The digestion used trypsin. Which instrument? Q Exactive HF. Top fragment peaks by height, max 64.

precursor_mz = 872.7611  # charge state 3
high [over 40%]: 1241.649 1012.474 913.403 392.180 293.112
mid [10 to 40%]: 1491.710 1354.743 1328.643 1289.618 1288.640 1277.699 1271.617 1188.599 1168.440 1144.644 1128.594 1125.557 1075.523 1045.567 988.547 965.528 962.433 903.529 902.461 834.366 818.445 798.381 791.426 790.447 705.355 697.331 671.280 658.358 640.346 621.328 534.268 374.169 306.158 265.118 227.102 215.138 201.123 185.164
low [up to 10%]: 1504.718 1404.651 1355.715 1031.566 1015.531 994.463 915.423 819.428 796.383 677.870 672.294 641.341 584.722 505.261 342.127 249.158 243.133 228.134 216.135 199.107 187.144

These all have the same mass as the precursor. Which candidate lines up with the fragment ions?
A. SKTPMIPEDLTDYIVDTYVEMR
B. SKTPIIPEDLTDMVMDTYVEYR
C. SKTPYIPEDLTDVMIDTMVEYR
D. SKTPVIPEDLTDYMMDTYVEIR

(A)

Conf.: 99%
Assignments:
b2-NH3 199.107
b2 216.135
y2 306.158
int. PED 342.127
int. DYI 392.180
y4 534.268
b6-H2O 640.346
b6-NH3 641.341
b6 658.358
y5 697.331
y6 798.381
y7 913.403
y8-H2O 994.463
y8 1012.474
y9 1125.557
y10 1288.640
b12 1328.643
b13 1491.710
y12 1504.718